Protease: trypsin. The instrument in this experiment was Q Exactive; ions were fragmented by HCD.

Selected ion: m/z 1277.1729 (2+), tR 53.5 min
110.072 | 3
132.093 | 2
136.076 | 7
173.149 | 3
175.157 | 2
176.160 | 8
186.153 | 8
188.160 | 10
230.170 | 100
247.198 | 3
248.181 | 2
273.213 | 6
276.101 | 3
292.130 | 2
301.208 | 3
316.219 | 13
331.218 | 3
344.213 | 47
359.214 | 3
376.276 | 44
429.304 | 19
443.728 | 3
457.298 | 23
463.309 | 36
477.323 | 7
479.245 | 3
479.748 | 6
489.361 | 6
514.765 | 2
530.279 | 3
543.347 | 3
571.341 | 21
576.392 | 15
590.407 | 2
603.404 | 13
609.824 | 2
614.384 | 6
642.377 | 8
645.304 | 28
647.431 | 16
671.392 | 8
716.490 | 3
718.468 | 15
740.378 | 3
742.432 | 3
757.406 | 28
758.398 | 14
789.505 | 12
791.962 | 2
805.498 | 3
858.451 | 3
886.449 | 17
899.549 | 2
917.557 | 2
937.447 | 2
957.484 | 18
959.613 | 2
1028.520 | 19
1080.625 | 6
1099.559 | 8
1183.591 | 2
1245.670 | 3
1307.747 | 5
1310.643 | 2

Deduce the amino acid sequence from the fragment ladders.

Precursor: m/z 1277.1729; charge: 2+; neutral mass: 2552.331 Da.

y ions, from the C-terminus, starting at water plus a proton (19.018):
y1 376.276: +357.258 = K(+229.16)
y2 463.309: +87.033 = S
y3 576.392: +113.083 = L/I
y4 647.431: +71.039 = A
y5 718.468: +71.037 = A
y6 789.505: +71.037 = A
y7 917.557: +128.052 = Q
y8 1080.625: +163.068 = Y
y(n) 1307.747: +227.122 = perhaps A + R, or L/I + N, or Q + V (order unknown)
Delta (MH+ - last y): 1245.59 = a gap (residues unknown)

b series, reading in from the N-terminus, initial value a proton (1.007):
b1 344.213: +343.206 = N with the terminal +229.16
b2 457.298: +113.085 = L/I
b3 571.341: +114.043 = N
b4 642.377: +71.036 = A
b5 757.406: +115.029 = D
b6 886.449: +129.043 = E
b7 957.484: +71.035 = A
b8 1028.520: +71.036 = A
b9 1099.559: +71.039 = A

From b 1099.559, y 1307.747 and the neutral mass: 147.04 = M(+15.99)

Reading, N- to C-terminus: [+229.1629]-NLNADEAAAM[+15.9949]<227.122>YQAAALSK[+229.1629] (unresolved stretches are given as masses). Read L as L or I.

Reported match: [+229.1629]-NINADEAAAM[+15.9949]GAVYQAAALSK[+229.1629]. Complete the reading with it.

GAV weighs 227.127, for the gap of 227.122.
Peptide mass: 2552.331 Da (calculated).

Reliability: 0.99
What each peak is: 136.076 (immonium Y), 230.170 (tag ion), 276.101 (internal-AM[+15.9949]G), 292.130 (internal-YQ), 316.219 (a_1+), 344.213 (b_1+), 376.276 (y_1+), 429.304 (a_2+), 457.298 (b_2+), 463.309 (y_2+), 543.347 (a_3+), 571.341 (b_3+), 576.392 (y_3+), 614.384 (a_4+), 642.377 (b_4+), 647.431 (y_4+), 718.468 (y_5+), 740.378 (b_5-NH3+), 757.406 (b_5+), 789.505 (y_6+), 858.451 (a_6+), 886.449 (b_6+), 899.549 (y_7-H2O+), 917.557 (y_7+), 957.484 (b_7+), 1028.520 (b_8+), 1080.625 (y_8+), 1099.559 (b_9+), 1307.747 (y_11+)